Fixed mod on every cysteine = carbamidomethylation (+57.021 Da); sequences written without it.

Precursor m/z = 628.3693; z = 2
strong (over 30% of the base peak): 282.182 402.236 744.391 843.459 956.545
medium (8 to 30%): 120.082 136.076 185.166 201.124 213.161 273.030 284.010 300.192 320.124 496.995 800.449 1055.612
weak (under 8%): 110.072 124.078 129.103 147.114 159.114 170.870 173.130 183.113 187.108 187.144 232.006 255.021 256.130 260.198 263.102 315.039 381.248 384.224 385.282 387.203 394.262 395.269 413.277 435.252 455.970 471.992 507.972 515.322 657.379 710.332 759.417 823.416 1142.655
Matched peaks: y1 (147.114); y4 (402.236); y5 (515.322); y7 (744.391); y8 (843.459); y9 (956.545); y10 (1055.612); y11 (1142.655); b2 (201.124); b3 (300.192); b4 (413.277); y1-H2O (129.103); y4-H2O (384.224); b2-H2O (183.113); b3-H2O (282.182); b4-H2O (395.269); a2 (173.130); a4 (385.282); int. SV-CO (159.114); int. VL-CO (185.166); int. SV (187.108); int. VL (213.161); int. PGT (256.130)
Hits:
1) LSVLVDNLPGTK (99%)
Mods: none | Bonds covered: 8 of 11 | Protein's organism: Homo sapiens | Neutral mass: 1254.724 Da

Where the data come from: Organism of origin: Homo sapiens. Fragmentation was done with HCD.